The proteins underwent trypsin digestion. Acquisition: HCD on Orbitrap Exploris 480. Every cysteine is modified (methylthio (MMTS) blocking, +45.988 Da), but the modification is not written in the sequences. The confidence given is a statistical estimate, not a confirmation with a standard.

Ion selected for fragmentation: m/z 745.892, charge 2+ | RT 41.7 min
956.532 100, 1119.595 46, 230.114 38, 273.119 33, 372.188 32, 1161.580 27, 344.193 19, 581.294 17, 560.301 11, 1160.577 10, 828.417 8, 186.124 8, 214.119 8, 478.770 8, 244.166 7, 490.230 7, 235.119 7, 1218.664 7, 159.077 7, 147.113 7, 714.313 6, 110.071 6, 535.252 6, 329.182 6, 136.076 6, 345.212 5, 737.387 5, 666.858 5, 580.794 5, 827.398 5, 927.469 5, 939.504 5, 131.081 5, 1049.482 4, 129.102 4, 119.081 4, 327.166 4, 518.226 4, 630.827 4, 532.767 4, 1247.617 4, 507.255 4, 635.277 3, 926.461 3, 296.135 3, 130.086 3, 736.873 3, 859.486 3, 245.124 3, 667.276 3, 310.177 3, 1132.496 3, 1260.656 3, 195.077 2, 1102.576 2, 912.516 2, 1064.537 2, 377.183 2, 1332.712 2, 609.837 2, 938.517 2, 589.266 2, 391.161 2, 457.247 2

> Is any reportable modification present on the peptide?
No, none.

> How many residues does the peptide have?
It contains 13 residues.

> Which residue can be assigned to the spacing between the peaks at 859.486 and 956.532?
The gap is 97.046, which matches proline (P), residue mass 97.053.

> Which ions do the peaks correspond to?
129.102 -> y1-H2O, 130.086 -> y1-NH3, 131.081 -> a2, 136.076 -> imm Y, 147.113 -> y1, 159.077 -> b2, 186.124 -> int. NV-CO, 214.119 -> int. NV, 244.166 -> y2, 245.124 -> a3, 273.119 -> b3, 344.193 -> a4, 345.212 -> y3, 372.188 -> b4, 377.183 -> int. NVY, 478.770 -> y8 2+, 507.255 -> a5, 518.226 -> b5-NH3, 535.252 -> b5, 560.301 -> y9 2+, 609.837 -> y10 2+, 666.858 -> y11 2+, 859.486 -> y7, 938.517 -> y8-H2O, 939.504 -> y8-NH3, 956.532 -> y8, 1102.576 -> y9-NH3, 1119.595 -> y9, 1218.664 -> y10, 1247.617 -> b11, 1332.712 -> y11

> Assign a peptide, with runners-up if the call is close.
SANVYPNFRPTPK, high, 99%
Probably co-isolated: TQVPHVYTMSPTK, 2+, precursor 744.88. Ions: 230.114 -> b2, 329.182 -> b3, 827.398 -> y7, 926.461 -> y8, 1160.577 -> y10